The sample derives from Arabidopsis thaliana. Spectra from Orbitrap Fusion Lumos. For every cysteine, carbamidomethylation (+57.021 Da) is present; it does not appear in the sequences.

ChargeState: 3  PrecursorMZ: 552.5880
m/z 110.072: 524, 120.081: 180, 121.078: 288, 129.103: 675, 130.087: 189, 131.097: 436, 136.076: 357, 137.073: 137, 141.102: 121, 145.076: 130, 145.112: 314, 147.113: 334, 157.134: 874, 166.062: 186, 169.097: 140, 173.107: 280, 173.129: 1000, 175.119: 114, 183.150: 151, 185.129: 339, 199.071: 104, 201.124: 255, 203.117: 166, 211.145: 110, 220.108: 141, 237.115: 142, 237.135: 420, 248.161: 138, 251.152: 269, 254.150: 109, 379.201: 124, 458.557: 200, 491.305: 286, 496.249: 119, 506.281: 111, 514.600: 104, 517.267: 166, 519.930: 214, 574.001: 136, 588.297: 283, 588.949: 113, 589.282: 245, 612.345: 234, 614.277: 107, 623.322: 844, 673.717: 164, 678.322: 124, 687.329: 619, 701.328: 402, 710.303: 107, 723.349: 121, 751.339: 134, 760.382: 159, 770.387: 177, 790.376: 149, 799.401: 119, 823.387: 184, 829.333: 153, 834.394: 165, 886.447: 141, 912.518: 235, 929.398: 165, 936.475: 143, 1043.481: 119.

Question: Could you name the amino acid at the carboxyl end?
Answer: K, that is, lysine.

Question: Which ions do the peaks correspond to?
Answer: 110.072 immonium H | 120.081 immonium F | 129.103 y1-H2O | 130.087 y1-NH3 | 147.113 y1 | 157.134 a2 | 185.129 b2 | 248.161 y2 | 254.150 b3-H3PO4 | 379.201 y3 | 519.930 p-H3PO4+++ | 588.297 y10++ | 623.322 y5 | 687.329 y12-H3PO4++ | 760.382 y6

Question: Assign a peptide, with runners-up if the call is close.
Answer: ALS(+79.97)ESTNLHPFMTK (probable, 85%); ALSES(+79.97)TNLHPFMTK (outside chance, 10%)

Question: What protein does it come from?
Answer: Phototropin-1 (PHOT1, O48963), residues 348 to 361.

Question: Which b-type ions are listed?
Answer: b2.

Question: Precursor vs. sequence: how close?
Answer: The deviation from the calculated m/z of 552.5881 is -0.3 ppm.